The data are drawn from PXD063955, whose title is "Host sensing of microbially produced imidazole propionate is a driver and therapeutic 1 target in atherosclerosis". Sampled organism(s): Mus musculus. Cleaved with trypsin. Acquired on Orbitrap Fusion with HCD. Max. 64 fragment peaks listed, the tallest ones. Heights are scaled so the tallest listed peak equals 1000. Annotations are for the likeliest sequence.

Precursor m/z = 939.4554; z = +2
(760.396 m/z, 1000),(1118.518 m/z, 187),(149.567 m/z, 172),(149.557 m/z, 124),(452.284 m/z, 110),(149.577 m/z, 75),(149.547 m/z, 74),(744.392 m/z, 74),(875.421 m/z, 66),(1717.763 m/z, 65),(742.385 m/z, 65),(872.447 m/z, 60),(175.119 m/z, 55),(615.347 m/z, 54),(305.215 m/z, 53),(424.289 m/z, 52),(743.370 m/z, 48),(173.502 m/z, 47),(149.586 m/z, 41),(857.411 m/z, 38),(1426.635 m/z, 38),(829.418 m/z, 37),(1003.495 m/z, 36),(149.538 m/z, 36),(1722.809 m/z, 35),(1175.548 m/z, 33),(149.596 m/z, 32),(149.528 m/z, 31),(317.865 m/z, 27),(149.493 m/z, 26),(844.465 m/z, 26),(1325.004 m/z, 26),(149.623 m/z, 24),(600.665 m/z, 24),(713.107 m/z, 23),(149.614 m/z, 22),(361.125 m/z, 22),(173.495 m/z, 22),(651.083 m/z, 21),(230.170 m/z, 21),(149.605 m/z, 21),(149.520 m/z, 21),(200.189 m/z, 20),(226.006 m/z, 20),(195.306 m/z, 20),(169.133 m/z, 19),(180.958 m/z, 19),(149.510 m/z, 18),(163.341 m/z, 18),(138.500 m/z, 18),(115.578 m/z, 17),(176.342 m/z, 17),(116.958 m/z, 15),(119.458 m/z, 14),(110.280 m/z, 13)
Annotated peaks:
175.12 → y1
305.22 → intact tag
424.29 → a1
452.28 → b1
615.35 → b2
742.39 → y8-H2O
743.37 → y8-NH3
744.39 → b3
760.40 → y8
857.41 → y9-H2O
872.45 → b4
875.42 → y9
1003.50 → b5
1118.52 → b6
1175.55 → b7
1426.64 → y13
Proposed peptides:
  [TMTpro]-FYEQMN[Deamidated]GPVTSGSR | very strong
Modifications: a TMTpro tag on the N-terminus and deamidation on N6 | Elemental formula: C75[13C]7H125N19[15N]2O27S | Precursor mass error: +0.7 ppm | Matched intensity: 60% | Backbone bonds with an ion: 8 of 13 | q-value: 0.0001 | Protein: Elongation factor 1-delta (Eef1d, P57776) | Position in protein: 25-38 | Species: Mus musculus | Stretches of unproven order: P8-S13